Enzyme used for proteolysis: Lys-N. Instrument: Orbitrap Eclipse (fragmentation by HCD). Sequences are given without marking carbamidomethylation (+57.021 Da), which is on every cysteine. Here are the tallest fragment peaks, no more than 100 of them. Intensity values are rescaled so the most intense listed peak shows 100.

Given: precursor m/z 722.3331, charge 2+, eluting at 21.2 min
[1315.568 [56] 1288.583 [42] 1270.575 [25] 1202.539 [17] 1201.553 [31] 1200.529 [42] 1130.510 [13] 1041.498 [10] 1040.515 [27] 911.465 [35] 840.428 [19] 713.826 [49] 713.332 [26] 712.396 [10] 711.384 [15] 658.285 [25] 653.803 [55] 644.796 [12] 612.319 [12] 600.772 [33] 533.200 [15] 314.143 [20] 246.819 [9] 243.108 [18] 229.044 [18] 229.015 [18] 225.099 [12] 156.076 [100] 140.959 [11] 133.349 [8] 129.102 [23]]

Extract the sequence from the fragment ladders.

The precursor is at m/z 722.3331, its charge is 2+, and its neutral mass is 1442.652 Da.

y series, C-terminal residue first, counted from water plus a proton (19.018):
y1 156.076: +137.058 = H
y2 243.108: +87.032 = S
y3 314.143: +71.035 = A
y ion 612.319: +298.176 = unidentified residues
y ion 711.384: +99.065 = V
y ion 840.428: +129.044 = E
y ion 911.465: +71.037 = A
y ion 1040.515: +129.050 = E
y ion 1200.529: +160.014 = C(+57.02)
y ion 1315.568: +115.039 = D
MH+ exceeds the last y ion by 128.09, corresponding to K

b ions, from the N-terminus, starting at a proton (1.007):
b ion 533.200: +532.193 = unidentified residues
b ion 1130.510: +597.310 = unidentified residues
b ion 1201.553: +71.043 = A
b ion 1288.583: +87.030 = S
Remaining mass between the last b ion and MH+ - H2O: 137.07 = H

The steps fix KDCEAEV{298.176}ASH, where a mass stands for residues that they leave open.

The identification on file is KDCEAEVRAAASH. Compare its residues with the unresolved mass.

RAA weighs 298.175, for the gap of 298.176.
Whole peptide: calculated 1442.657 Da, measured 1442.652.

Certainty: confident
Fragment annotation:
y1: 156.076
y2-H2O: 225.099
y2: 243.108
y3: 314.143
b4: 533.200
y11^2: 600.772
y6: 612.319
b12^2: 644.796
y12^2: 658.285
y7: 711.384
parent-H2O^2: 713.332
parent-NH3^2: 713.826
y8: 840.428
y9: 911.465
y10: 1040.515
b10: 1130.510
y11: 1200.529
b11: 1201.553
b12-H2O: 1270.575
b12: 1288.583
y12: 1315.568